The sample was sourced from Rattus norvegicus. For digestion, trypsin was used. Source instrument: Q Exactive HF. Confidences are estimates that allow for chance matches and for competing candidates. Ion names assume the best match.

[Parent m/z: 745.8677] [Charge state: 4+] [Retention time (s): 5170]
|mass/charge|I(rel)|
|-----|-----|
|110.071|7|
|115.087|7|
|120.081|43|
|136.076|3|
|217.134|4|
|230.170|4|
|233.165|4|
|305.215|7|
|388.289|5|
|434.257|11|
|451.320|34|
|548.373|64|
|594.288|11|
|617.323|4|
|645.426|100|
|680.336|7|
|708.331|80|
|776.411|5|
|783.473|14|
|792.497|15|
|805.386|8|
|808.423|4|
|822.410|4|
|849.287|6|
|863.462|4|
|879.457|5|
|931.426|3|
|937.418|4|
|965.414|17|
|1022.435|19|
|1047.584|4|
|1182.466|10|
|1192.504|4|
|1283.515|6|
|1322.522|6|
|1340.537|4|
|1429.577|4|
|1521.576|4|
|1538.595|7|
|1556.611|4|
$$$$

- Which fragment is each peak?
  y1 451.320, y2 548.373, y3 645.426, y4 792.497, b1 434.257, b2 594.288, b3 708.331, b4 805.386, b5 965.414, b6 1022.435, b7 1182.466, b8 1283.515, b9 1340.537, b11 1556.611, b9-H2O 1322.522, b11-H2O 1538.595, a3 680.336, a5 937.418, imm. F 120.081, cleaved tag 305.215

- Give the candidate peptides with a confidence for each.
  (+304.21)-EC(+57.02)NPC(+57.02)GC(+57.02)TGSEVSSVFIFPPK(+304.21)
Confidence: very high, 99%
Competing matches: -

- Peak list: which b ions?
  b1, b2, b3, b4, b5, b6, b7, b8, b9 and b11.

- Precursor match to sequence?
  That is an error of -0.3 ppm, since the calculated m/z is 745.8679.